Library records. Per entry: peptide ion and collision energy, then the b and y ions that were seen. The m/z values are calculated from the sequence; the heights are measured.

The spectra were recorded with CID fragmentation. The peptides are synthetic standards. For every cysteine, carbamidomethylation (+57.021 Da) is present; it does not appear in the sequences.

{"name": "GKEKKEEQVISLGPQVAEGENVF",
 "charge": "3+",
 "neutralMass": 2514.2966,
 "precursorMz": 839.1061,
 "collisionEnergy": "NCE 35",
 "peaks": [[479.254, 48, "b8(2+)"], [528.788, 190, "b9(2+)"], [565.262, 24, "y5"], [571.356, 95, "b5"], [585.330, 523, "b10(2+)"], [628.846, 167, "b11(2+)"], [685.388, 999, "b12(2+)"], [694.304, 71, "y6"], [700.399, 48, "b6"], [713.899, 333, "b13(2+)"], [762.425, 48, "b14(2+)"], [765.341, 167, "y7"], [826.454, 71, "b15(2+)"], [829.441, 24, "b7"], [864.410, 24, "y8"], [875.989, 809, "b16(2+)"], [911.507, 428, "b17(2+)"], [957.500, 24, "b8"], [976.028, 642, "b18(2+)"], [1004.539, 119, "b19(2+)"], [1056.568, 48, "b9"], [1069.060, 500, "b20(2+)"], [1089.521, 119, "y10"], [1101.076, 48, "y20(2+)"], [1126.082, 999, "b21(2+)"], [1146.543, 333, "y11"], [1165.597, 24, "y21(2+)"], [1169.652, 48, "b10"], [1175.616, 500, "b22(2+)"], [1259.627, 48, "y12"], [1346.659, 214, "y13"], [1459.743, 48, "y14"]]}

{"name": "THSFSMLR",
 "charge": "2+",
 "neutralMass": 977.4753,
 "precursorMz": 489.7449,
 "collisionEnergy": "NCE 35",
 "peaks": [[175.119, 30, "y1"], [239.114, 410, "b2"], [288.203, 10, "y2"], [326.146, 70, "b3"], [327.176, 10, "y5(2+)"], [402.689, 20, "b7(2+)"], [419.243, 20, "y3"], [439.221, 150, "y7(2+)"], [473.214, 80, "b4"], [506.276, 60, "y4"], [560.246, 30, "b5"], [653.344, 200, "y5"], [740.376, 999, "y6"], [804.371, 30, "b7"]]}

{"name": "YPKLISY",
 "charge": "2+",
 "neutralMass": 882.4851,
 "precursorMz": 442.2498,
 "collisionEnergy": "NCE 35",
 "peaks": [[182.081, 440, "y1"], [251.655, 50, "b4(2+)"], [261.123, 999, "b2"], [269.113, 440, "y2"], [351.713, 100, "b6(2+)"], [360.718, 300, "y6(2+)"], [382.197, 20, "y3"], [389.218, 20, "b3"], [495.281, 10, "y4"], [502.302, 50, "b4"], [615.386, 519, "b5"], [623.376, 230, "y5"], [702.419, 569, "b6"], [720.429, 340, "y6"]]}

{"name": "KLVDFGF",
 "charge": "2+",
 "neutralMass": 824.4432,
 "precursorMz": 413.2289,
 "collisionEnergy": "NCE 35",
 "peaks": [[166.086, 430, "y1"], [223.108, 300, "y2"], [242.186, 130, "b2"], [330.689, 40, "b6(2+)"], [341.255, 799, "b3"], [370.176, 230, "y3"], [456.282, 220, "b4"], [485.203, 919, "y4"], [584.271, 230, "y5"], [603.350, 380, "b5"], [660.372, 999, "b6"], [697.356, 20, "y6"]]}

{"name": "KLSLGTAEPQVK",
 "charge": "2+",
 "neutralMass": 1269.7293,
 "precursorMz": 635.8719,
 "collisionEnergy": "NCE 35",
 "peaks": [[242.186, 63, "b2"], [246.181, 95, "y2"], [329.218, 16, "b3"], [415.224, 32, "y8(2+)"], [442.302, 174, "b4"], [471.293, 999, "y4"], [499.324, 63, "b5"], [513.285, 48, "b10(2+)"], [515.282, 32, "y10(2+)"], [562.819, 159, "b11(2+)"], [571.824, 111, "y11(2+)"], [600.372, 206, "b6"], [671.409, 270, "b7"], [772.420, 222, "y7"], [800.451, 793, "b8"], [829.441, 904, "y8"], [897.504, 32, "b9"], [942.525, 159, "y9"], [1025.563, 254, "b10"], [1029.557, 460, "y10"], [1124.631, 317, "b11"], [1142.642, 285, "y11"]]}

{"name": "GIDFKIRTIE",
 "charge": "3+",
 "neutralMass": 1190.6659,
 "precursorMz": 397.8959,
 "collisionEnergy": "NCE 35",
 "peaks": [[148.060, 81, "y1"], [171.113, 54, "b2"], [286.140, 243, "b3"], [380.240, 378, "y6(2+)"], [453.774, 999, "y7(2+)"], [466.272, 54, "b8(2+)"], [511.287, 405, "y8(2+)"], [518.293, 54, "y4"], [522.814, 324, "b9(2+)"], [631.377, 108, "y5"]]}

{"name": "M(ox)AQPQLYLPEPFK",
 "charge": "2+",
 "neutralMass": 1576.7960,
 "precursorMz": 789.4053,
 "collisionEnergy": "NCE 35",
 "peaks": [[347.138, 210, "b3"], [391.234, 70, "y3"], [616.340, 40, "y10(2+)"], [617.329, 340, "y5"], [680.369, 80, "y11(2+)"], [685.334, 60, "b6"], [730.413, 210, "y6"], [848.397, 140, "b7"], [893.477, 140, "y7"], [961.481, 260, "b8"], [1006.561, 50, "y8"], [1134.619, 20, "y9"], [1187.577, 60, "b10"], [1231.672, 999, "y10"], [1359.731, 40, "y11"], [1431.698, 20, "b12"]]}

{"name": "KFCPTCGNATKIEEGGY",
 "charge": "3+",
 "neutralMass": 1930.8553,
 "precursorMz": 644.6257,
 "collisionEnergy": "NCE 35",
 "peaks": [[182.081, 20, "y1"], [239.103, 50, "y2"], [276.171, 10, "b2"], [296.124, 60, "y3"], [397.670, 20, "b6(2+)"], [425.167, 80, "y4"], [426.181, 30, "b7(2+)"], [436.201, 90, "b3"], [448.722, 40, "y8(2+)"], [483.202, 90, "b8(2+)"], [484.240, 40, "y9(2+)"], [518.721, 150, "b9(2+)"], [533.254, 20, "b4"], [541.262, 20, "y10(2+)"], [554.209, 659, "y5"], [569.244, 70, "b10(2+)"], [569.772, 50, "y11(2+)"], [633.292, 310, "b11(2+)"], [634.302, 80, "b5"], [667.293, 80, "y6"], [689.834, 130, "b12(2+)"], [748.838, 190, "y14(2+)"], [754.355, 370, "b13(2+)"], [794.332, 40, "b6"], [795.388, 90, "y7"], [818.877, 420, "b14(2+)"], [828.853, 30, "y15(2+)"], [847.387, 240, "b15(2+)"], [851.354, 40, "b7"], [875.898, 999, "b16(2+)"], [896.436, 160, "y8"], [902.387, 50, "y16(2+)"], [965.397, 20, "b8"], [967.473, 40, "y9"], [1036.434, 30, "b9"], [1137.482, 20, "b10"], [1138.537, 10, "y11"]]}

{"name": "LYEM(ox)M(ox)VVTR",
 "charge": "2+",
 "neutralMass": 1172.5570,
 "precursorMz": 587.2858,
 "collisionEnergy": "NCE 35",
 "peaks": [[175.119, 30, "y1"], [276.167, 400, "y2"], [277.155, 280, "b2"], [311.173, 20, "y5(2+)"], [375.235, 450, "y3"], [384.691, 40, "y6(2+)"], [406.197, 160, "b3"], [474.303, 200, "y4"], [530.744, 779, "y8(2+)"], [553.233, 70, "b4"], [621.339, 210, "y5"], [700.268, 40, "b5"], [768.374, 420, "y6"], [799.336, 120, "b6"], [897.417, 999, "y7"], [898.405, 589, "b7"], [999.453, 70, "b8"], [1060.480, 50, "y8"]]}

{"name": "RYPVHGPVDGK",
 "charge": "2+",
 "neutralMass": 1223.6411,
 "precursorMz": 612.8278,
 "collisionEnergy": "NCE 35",
 "peaks": [[204.134, 150, "y2"], [319.161, 110, "y3"], [320.172, 90, "b2"], [327.180, 10, "b5(2+)"], [355.690, 70, "b6(2+)"], [404.719, 40, "y8(2+)"], [418.230, 20, "y4"], [453.246, 10, "y9(2+)"], [453.751, 100, "b8(2+)"], [511.264, 999, "b9(2+)"], [515.282, 150, "y5"], [516.293, 320, "b4"], [534.777, 20, "y10(2+)"], [539.775, 240, "b10(2+)"], [572.304, 509, "y6"], [653.352, 779, "b5"], [709.363, 230, "y7"], [710.373, 290, "b6"], [807.426, 10, "b7"], [808.431, 20, "y8"], [905.484, 110, "y9"], [906.494, 260, "b8"], [1021.521, 569, "b9"], [1068.547, 60, "y10"], [1078.543, 120, "b10"]]}

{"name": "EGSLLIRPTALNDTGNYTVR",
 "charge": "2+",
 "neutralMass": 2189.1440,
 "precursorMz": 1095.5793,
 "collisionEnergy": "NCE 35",
 "peaks": [[613.356, 10, "b6"], [652.341, 10, "y5"], [709.363, 20, "y6"], [741.402, 20, "b14(2+)"], [769.457, 90, "b7"], [789.405, 20, "y14(2+)"], [810.410, 999, "y7"], [845.947, 30, "y15(2+)"], [902.489, 30, "y16(2+)"], [908.465, 30, "b17(2+)"], [925.437, 40, "y8"], [959.031, 20, "y17(2+)"], [967.557, 30, "b9"], [1002.547, 10, "y18(2+)"], [1031.058, 609, "y19(2+)"], [1038.594, 30, "b10"], [1039.480, 50, "y9"], [1151.678, 20, "b11"], [1152.564, 50, "y10"], [1223.601, 30, "y11"], [1265.721, 40, "b12"], [1380.748, 899, "b13"], [1421.702, 290, "y13"], [1481.796, 20, "b14"], [1538.817, 10, "b15"], [1652.860, 30, "b16"], [1815.924, 20, "b17"]]}

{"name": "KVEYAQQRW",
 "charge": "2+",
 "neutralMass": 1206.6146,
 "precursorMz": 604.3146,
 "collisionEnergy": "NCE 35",
 "peaks": [[205.097, 20, "y1"], [228.171, 60, "b2"], [344.680, 20, "y5(2+)"], [357.213, 90, "b3"], [361.198, 60, "y2"], [489.257, 140, "y3"], [490.733, 30, "y7(2+)"], [502.270, 250, "b8(2+)"], [520.277, 60, "b4"], [540.267, 40, "y8(2+)"], [591.314, 80, "b5"], [617.315, 230, "y4"], [688.353, 420, "y5"], [719.372, 40, "b6"], [847.431, 40, "b7"], [851.416, 609, "y6"], [980.458, 999, "y7"], [1003.532, 10, "b8"], [1079.527, 579, "y8"]]}

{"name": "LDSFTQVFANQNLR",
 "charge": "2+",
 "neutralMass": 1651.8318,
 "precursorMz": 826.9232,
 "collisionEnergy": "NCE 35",
 "peaks": [[288.203, 30, "y2"], [316.150, 10, "b3"], [402.246, 90, "y3"], [463.219, 20, "b4"], [530.305, 150, "y4"], [545.294, 50, "y9(2+)"], [564.266, 30, "b5"], [595.817, 20, "y10(2+)"], [644.347, 390, "y5"], [669.352, 30, "y11(2+)"], [692.325, 110, "b6"], [712.868, 70, "y12(2+)"], [715.385, 440, "y6"], [770.381, 30, "y13(2+)"], [791.393, 380, "b7"], [862.453, 999, "y7"], [938.462, 140, "b8"], [961.521, 330, "y8"], [1009.499, 160, "b9"], [1089.580, 170, "y9"], [1123.542, 60, "b10"], [1190.628, 160, "y10"], [1251.600, 60, "b11"], [1365.643, 40, "b12"], [1478.727, 90, "b13"]]}

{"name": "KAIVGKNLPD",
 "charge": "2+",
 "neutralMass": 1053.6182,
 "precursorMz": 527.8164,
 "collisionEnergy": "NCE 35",
 "peaks": [[200.139, 60, "b2"], [231.098, 709, "y2"], [235.160, 30, "b5(2+)"], [299.208, 30, "b6(2+)"], [313.223, 100, "b3"], [322.174, 10, "y6(2+)"], [344.182, 50, "y3"], [356.229, 40, "b7(2+)"], [371.708, 20, "y7(2+)"], [412.292, 320, "b4"], [412.771, 190, "b8(2+)"], [428.250, 60, "y8(2+)"], [458.225, 40, "y4"], [461.298, 440, "b9(2+)"], [463.769, 80, "y9(2+)"], [469.313, 70, "b5"], [586.320, 50, "y5"], [597.408, 100, "b6"], [643.341, 450, "y6"], [711.451, 50, "b7"], [742.409, 410, "y7"], [824.535, 999, "b8"], [855.493, 300, "y8"], [921.588, 60, "b9"], [926.531, 320, "y9"]]}